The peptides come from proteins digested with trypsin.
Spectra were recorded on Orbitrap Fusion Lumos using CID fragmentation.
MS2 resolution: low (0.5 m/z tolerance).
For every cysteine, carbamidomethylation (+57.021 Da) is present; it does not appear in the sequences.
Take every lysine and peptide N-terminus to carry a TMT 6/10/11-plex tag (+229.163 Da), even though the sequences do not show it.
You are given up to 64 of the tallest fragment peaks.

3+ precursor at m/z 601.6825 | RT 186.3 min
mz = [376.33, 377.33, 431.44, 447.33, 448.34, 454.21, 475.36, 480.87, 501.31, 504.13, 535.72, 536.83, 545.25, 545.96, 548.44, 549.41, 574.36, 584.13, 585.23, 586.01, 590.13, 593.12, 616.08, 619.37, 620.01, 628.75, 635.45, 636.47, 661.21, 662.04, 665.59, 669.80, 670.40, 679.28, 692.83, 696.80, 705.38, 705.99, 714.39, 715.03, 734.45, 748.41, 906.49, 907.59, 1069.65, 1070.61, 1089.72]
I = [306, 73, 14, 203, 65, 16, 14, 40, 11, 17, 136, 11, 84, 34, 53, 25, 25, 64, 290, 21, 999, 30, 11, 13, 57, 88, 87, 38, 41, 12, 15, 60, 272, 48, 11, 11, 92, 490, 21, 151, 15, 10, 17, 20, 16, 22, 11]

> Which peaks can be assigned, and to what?
376.33 y1 | 447.33 y2 | 548.44 y3 | 635.45 y4 | 670.40 y10^2+ | 377.33 b1 | 1069.65 b7 | 535.72 b7^2+ | 585.23 b8^2+ | 628.75 b9^2+ | 448.34 y2 isotope | 636.47 y4 isotope

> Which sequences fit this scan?
FSLDTLYVSTAK, secure, 99%

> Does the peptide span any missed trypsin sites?
Missed cleavages: none.

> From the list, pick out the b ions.
b1, b7, b8 and b9.

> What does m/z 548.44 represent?
The ion y3 accounts for m/z 548.44: the last 3 residues (TAK), charge 1+.